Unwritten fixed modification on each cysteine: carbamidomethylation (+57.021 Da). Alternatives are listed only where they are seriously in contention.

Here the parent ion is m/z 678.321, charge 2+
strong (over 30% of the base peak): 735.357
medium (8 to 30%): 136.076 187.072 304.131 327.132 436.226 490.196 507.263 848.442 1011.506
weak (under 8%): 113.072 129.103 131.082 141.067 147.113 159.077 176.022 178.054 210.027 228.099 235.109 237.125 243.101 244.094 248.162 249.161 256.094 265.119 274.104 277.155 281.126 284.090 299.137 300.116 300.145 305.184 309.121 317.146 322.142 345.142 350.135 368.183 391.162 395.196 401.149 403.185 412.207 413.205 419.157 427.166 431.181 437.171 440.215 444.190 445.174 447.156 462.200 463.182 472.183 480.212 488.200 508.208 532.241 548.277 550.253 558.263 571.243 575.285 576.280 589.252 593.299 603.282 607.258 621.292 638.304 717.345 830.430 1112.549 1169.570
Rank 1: ADGTYIPMAMGTK
Match probability: 0.99
Matched intensity: 77%; Backbone bonds with an ion: 11 of 12; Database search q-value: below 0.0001; Precursor neutral mass: 1354.627 Da
Explained peaks:
y7 735.357
y8 848.442
y9 1011.506
b4-H2O 327.132
b2 187.072
b5-H2O 490.196
imm(Y) 136.076
int. GTY-H2O 304.131
y5 507.263
y4 436.226
y3 305.184
y7-H2O 717.345
a2 159.077
b3 244.094
b4 345.142
b5 508.208
int. DGT-H2O 256.094
int. GTY 322.142
int. YI-CO 249.161
a5 480.212
b6-H2O 603.282
y11 1169.570
y6 638.304
int. DGT 274.104
int. PMAM 431.181
y7^2 368.183
int. PMAMGT 589.252
int. DGTY 437.171
int. TY 265.119
a6 593.299
a4 317.146
y1 147.113
int. YI 277.155
y2 248.162
int. TY-CO 237.125
int. PMAMG 488.200
y10 1112.549
y8-H2O 830.430
y1-H2O 129.103
b6 621.292

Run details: Digestion: trypsin. Instrument: Q Exactive.